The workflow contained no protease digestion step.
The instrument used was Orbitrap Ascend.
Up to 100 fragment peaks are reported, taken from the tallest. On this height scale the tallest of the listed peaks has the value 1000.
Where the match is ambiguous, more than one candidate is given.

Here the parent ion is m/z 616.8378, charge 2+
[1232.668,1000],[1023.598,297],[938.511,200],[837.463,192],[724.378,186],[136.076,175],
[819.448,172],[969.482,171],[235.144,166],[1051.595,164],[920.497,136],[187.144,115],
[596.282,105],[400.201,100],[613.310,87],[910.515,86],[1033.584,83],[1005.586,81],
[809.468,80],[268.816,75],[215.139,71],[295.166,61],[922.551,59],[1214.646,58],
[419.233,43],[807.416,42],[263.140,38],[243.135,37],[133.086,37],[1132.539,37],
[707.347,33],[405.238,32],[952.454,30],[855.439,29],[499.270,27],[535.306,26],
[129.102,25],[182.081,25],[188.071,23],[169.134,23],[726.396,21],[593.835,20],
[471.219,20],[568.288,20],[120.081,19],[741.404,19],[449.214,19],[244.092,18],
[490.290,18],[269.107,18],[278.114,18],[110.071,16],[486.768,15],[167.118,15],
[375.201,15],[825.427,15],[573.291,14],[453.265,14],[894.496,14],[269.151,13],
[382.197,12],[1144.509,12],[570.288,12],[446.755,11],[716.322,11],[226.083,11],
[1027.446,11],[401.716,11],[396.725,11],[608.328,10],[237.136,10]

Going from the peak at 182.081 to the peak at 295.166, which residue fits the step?
The gap is 113.085, which matches leucine or isoleucine (L/I), residue mass 113.084.

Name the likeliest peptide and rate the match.
REYFKITLY
How sure: 0.99

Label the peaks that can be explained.
Imm-F = 120.081; Imm-Y = 136.076; y1 = 182.081; y2 = 295.166; b6++ = 419.233; b3 = 449.214; a4 = 568.288; b4 = 596.282; parent-NH3++ = 608.328; b5-NH3 = 707.347; b5 = 724.378; a6 = 809.468; b6-H2O = 819.448; b6 = 837.463; a7 = 910.515; b7-H2O = 920.497; b7 = 938.511; a8 = 1023.598; b8-H2O = 1033.584; b8 = 1051.595; parent = 1232.668
Further peaks fit a co-eluting peptide: VYNENLVHMI (2+, m/z 616.31): b2 = 263.140; y3 = 400.201; y4 = 499.270; y6 = 726.396; y7 = 855.439; b8 = 969.482; y9 = 1132.539